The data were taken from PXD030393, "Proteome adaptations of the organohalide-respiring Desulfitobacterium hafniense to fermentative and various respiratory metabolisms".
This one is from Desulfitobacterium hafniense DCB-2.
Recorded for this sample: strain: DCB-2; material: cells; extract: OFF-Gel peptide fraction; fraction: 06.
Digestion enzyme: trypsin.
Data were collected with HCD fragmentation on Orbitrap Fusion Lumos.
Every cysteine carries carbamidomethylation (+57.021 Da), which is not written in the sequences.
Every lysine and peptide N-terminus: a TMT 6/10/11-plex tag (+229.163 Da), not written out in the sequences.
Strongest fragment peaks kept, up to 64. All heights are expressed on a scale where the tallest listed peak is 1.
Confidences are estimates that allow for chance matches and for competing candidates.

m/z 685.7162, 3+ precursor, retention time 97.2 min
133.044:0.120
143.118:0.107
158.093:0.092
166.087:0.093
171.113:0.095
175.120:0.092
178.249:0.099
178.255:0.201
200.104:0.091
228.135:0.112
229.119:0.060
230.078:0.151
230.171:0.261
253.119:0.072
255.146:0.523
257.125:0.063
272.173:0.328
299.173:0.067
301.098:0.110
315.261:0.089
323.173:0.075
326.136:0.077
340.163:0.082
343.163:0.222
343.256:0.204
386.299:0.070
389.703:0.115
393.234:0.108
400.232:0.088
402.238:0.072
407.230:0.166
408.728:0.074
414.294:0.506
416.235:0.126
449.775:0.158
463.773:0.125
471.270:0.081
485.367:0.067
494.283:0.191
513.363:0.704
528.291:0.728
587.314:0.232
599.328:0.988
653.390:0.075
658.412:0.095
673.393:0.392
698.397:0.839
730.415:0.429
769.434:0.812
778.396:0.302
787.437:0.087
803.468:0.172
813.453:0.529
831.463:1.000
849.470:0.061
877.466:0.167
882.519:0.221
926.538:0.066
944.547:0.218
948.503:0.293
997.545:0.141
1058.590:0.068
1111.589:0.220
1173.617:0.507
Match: LAVCGTINDLAVAGAQPR (very strong, 99%)
Mods: only the fixed ones
Mass error: +5.9 ppm
Cleavages seen: 17 of 17
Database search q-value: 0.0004
Protein: Hydrogenase expression/formation protein HypE (Dhaf_3633, B8FQW3)
Location: 69-86
Annotated peaks:
ion	m/z
b6	831.463
y6	599.328
y7	698.397
y8	769.434
y5	528.291
b3	513.363
b6-H2O	813.453
y2-NH3	255.146
b9	1173.617
b2	414.294
b5	730.415
b4	673.393
y2	272.173
tag ion	230.171
IND internal	343.163
y9	882.519
y11	1111.589
b7	944.547
b1	343.256
a6	803.468
ND internal	230.078
y10	997.545
Imm-C(cam)	133.044
IN internal	228.135
AV-CO internal	143.118
AV internal	171.113
y1	175.120
y1-NH3	158.093
AQ internal	200.104
a1	315.261
y3	400.232
y4	471.270
a2	386.299
b8	1058.590
a3	485.367
AVAG internal	299.173
b7-H2O	926.538
GAQ internal	257.125
DL internal	229.119